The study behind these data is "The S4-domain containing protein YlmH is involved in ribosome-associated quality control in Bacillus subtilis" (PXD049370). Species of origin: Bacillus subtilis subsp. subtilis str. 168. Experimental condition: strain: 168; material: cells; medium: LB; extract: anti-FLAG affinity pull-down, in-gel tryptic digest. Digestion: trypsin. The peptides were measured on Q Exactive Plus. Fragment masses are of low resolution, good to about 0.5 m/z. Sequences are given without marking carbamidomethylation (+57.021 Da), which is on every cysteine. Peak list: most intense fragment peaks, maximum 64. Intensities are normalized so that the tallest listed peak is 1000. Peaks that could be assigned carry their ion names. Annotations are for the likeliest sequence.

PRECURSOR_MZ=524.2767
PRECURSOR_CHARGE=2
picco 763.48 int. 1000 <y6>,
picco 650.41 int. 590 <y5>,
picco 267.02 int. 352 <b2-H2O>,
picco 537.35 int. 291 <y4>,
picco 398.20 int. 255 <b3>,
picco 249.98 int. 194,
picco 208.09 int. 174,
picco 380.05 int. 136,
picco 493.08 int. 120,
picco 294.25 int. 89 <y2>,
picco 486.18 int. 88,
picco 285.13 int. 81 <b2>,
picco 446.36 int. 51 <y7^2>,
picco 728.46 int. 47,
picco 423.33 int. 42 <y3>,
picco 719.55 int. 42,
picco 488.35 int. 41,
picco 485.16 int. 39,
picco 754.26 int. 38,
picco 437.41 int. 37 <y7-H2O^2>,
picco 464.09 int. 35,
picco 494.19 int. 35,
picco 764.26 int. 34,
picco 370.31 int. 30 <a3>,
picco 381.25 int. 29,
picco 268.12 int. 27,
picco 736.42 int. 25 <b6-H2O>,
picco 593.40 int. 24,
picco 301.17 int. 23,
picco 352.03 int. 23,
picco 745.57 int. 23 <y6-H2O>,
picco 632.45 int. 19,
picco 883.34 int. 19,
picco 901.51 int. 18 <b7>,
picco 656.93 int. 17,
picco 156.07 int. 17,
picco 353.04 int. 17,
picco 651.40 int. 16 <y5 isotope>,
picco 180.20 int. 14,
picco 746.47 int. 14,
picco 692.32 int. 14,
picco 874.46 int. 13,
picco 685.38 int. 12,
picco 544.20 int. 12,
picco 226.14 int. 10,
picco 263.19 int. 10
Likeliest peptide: [+42.0106]-NQLINEFK
Confidence in the match: 0.75
Not ruled out: another sequence or form (0.25)